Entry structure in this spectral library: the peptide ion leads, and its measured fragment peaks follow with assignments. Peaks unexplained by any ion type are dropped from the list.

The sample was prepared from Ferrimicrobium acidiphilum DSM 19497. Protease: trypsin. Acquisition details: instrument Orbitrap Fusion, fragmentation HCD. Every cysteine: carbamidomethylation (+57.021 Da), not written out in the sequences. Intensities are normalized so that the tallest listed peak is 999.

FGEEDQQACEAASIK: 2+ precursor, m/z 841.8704
147.114: I = 202 "y1"
205.097: I = 263 "b2"
489.304: I = 351 "y5"
778.383: I = 573 "y7"
833.355: I = 296 "precursor-NH3++"
849.423: I = 999 "y8"
977.482: I = 644 "y9"
1088.496: I = 488 "y10-NH3"
1220.560: I = 372 "y11"
Confidence in the match: 0.99